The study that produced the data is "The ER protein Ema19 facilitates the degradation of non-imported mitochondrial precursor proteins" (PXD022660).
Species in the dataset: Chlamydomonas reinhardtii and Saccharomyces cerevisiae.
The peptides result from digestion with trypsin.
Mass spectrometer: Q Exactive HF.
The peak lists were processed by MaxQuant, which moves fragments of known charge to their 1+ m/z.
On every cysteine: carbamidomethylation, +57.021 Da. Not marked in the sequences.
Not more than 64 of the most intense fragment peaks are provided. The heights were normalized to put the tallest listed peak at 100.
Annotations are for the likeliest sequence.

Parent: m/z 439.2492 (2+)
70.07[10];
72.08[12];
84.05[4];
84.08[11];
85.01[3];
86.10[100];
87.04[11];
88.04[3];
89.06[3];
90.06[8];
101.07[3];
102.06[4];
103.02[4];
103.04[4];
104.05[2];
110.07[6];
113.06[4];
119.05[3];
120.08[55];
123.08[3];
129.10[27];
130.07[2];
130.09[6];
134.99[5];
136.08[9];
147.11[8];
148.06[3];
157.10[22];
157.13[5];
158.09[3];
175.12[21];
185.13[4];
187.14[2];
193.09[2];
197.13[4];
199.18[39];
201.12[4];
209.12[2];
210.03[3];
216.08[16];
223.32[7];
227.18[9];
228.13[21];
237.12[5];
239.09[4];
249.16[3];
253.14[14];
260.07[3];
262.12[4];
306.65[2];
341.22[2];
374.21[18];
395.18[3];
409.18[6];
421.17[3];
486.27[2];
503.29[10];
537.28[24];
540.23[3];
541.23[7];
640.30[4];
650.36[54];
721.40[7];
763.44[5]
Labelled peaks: y1 +R 175.12, y4 +GAA 374.21, y5 +Y 537.28, y6 +L 650.36, y7 +A 721.40, b1 +[Carbamyl]-L 157.10, b2 +A 228.13, b3 +L 341.22, y1-NH3 158.09, b4-H2O 486.27, a1 129.10, internal AL-CO 157.13, internal AL 185.13, L/I immonium 86.10, Y immonium 136.08
Assignment: [Carbamyl]-LALYGAAR
Probability: 85%
Elemental formula: C39H64N12O11
Precursor mass error: +2.4 ppm
Bonds covered: 5 of 7
Protein: Arginine--tRNA ligase, cytoplasmic (YDR341C, Q05506)
Location: 582-589
Organism: Saccharomyces cerevisiae
Observed mass: 876.484 Da
Stretches of unproven order: G5-A7